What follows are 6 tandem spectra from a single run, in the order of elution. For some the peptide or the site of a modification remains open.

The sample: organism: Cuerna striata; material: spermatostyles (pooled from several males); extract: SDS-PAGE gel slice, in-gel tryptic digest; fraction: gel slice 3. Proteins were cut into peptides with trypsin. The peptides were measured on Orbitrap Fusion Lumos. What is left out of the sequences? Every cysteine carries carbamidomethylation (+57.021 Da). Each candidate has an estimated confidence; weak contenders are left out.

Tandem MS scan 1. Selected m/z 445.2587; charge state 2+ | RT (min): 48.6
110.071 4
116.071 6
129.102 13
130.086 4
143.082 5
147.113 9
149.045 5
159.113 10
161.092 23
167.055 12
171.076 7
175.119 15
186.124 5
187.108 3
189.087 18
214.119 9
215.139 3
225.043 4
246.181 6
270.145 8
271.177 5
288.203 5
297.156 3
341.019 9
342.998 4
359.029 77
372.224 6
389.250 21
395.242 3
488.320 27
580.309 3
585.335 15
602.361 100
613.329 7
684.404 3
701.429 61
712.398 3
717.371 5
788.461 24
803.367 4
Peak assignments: 159.113: int SV-28, 161.092: a2, 171.076: b2-18, 175.119: y1, 186.124: int VN-28, 187.108: int SV, 189.087: b2, 214.119: int VN, 215.139: int TL, 270.145: b3-18, 271.177: y2-17, 288.203: y2, 372.224: y3-17, 389.250: y3, 488.320: y4, 585.335: y5-17, 602.361: y5, 684.404: y6-17, 701.429: y6, 788.461: y7
Ranked matches:
* TSVNVTLR - 0.99
Order taken from the database: none

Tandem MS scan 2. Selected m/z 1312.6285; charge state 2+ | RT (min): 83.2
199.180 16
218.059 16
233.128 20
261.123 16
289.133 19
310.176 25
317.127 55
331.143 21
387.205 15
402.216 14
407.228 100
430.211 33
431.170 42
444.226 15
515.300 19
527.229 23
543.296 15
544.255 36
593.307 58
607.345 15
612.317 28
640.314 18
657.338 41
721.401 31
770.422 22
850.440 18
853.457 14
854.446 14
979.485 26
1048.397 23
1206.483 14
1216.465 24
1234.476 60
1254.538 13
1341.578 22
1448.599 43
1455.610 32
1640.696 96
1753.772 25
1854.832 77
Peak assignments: 199.180: a2, 218.059: int CG, 233.128: int PY-28, 261.123: int PY, 310.176: y2, 317.127: int CGV, 331.143: int LCG, 387.205: b3, 407.228: y3, 430.211: int LCGV, 431.170: int CGVN, 444.226: b4, 515.300: a5, 543.296: b5, 593.307: y4, 640.314: b6-17, 657.338: b6, 721.401: y5, 770.422: b7, 850.440: y6, 853.457: b8-18, 854.446: b8-17, 979.485: y7, 1254.538: y9, 1341.578: y10, 1455.610: y11, 1640.696: y13, 1753.772: y14, 1854.832: y15
Ranked matches:
* ILCGVNITLGQNSCDEEKWPYK - 0.99
Protein: DJ-1/PfpI domain-containing protein (g.25156, A0A1B6FG62); Order taken from the database: I1-C3, G10-Q11, C14-D15, Y21-K22

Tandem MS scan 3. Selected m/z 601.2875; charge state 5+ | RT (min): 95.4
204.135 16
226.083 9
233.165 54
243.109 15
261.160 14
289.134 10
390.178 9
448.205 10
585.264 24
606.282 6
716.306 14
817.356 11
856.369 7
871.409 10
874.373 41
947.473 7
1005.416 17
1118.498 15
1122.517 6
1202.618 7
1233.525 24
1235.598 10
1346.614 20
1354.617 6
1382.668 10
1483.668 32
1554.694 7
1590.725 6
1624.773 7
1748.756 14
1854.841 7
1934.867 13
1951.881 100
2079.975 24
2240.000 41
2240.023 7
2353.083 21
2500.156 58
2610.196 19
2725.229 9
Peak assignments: 204.135: y2, 233.165: a2, 243.109: int NQ, 261.160: b2, 289.134: int CK, 390.178: int NQF, 448.205: y4, 585.264: y5, 606.282: int PNWAH, 716.306: y6, 817.356: y7, 856.369: y8-18, 874.373: y8, 1005.416: y9, 1118.498: y10, 1233.525: y11, 1346.614: y12, 1483.668: y13, 1554.694: y14, 1854.841: y16, 1934.867: y17-17, 1951.881: y17, 2079.975: y18, 2240.000: y19, 2353.083: y20, 2500.156: y21, 2610.196: y22-18, 2725.229: y23-17
Ranked matches:
* FLNQFICKPNWAHIDLMGTMHEDGK - 0.99
Protein: Cytosol aminopeptidase domain-containing protein (g.36720, A0A1B6EUW7); Order taken from the database: F1-L2, N3-Q4, N10-W11, E22-D23, G24-K25

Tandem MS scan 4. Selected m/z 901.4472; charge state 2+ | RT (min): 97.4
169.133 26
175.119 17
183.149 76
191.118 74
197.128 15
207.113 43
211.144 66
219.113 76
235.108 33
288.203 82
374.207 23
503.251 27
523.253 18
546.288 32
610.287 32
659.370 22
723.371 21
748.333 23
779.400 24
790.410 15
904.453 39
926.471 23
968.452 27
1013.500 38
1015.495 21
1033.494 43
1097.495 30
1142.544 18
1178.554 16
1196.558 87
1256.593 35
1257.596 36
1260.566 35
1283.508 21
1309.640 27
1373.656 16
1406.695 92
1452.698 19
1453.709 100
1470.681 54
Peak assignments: 191.118: a2, 219.113: b2, 374.207: int PLY, 503.251: int PLYE, 523.253: y5, 546.288: y6-64, 610.287: y6, 659.370: y7-64, 723.371: y7, 748.333: int PLYENM, 790.410: y8-64, 904.453: y9-64, 968.452: y9, 1033.494: y10-64, 1097.495: y10, 1196.558: y11-64, 1260.566: y11, 1309.640: y12-64, 1406.695: y13-64
Ranked matches:
* AFIPLYENMLSGTAM[+15.9949]K - 0.99
Protein: Cytosol aminopeptidase (g.23098, A0A1B6G7K8); Order taken from the database: A1-F2, I3-L5, N8-M9, G12-K16

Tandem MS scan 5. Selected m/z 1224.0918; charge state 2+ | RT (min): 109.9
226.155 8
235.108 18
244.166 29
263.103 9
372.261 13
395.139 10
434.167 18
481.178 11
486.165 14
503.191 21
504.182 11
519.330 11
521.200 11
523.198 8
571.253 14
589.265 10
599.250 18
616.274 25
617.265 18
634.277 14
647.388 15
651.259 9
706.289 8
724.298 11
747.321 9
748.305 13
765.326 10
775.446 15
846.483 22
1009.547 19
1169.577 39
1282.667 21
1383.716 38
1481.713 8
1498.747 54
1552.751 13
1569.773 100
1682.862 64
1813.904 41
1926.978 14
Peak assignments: 226.155: y2-18, 235.108: a2, 244.166: y2, 263.103: b2, 372.261: y3, 395.139: int CYA, 434.167: b4, 503.191: b5-18, 519.330: y4, 521.200: b5, 523.198: int CYAQ, 616.274: b6-18, 634.277: b6, 647.388: y5, 747.321: b7-18, 748.305: b7-17, 765.326: b7, 775.446: y6, 846.483: y7, 1009.547: y8, 1169.577: y9, 1282.667: y10, 1383.716: y11, 1481.713: y12-17, 1498.747: y12, 1552.751: y13-17, 1569.773: y13, 1682.862: y14, 1813.904: y15, 1926.978: y16
Ranked matches:
* DFNGSLMLADTLCYAQQFKPK - 0.99
Protein: Cytosol aminopeptidase (g.22067, A0A1B6F8M8); Order taken from the database: D1-F2, N3-G4, P20-K21

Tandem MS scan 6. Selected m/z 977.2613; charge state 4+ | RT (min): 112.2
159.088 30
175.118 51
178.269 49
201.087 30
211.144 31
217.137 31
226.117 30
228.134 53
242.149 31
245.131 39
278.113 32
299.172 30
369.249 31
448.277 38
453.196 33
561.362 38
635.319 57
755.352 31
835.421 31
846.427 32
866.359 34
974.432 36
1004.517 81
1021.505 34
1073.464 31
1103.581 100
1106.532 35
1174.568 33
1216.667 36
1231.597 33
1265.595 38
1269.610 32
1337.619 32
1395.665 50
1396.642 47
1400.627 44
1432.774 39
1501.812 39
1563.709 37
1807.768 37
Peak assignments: 217.137: a2, 245.131: b2, 299.172: int NAI, 448.277: y4, 561.362: y5, 635.319: b5, 1004.517: y9, 1103.581: y10, 1106.532: b10-18, 1216.667: y11, 1337.619: b12
Ranked matches:
* MLYNIVDSTSNVANNAIVQLSVQNTLVNDVDLSLTK - 0.60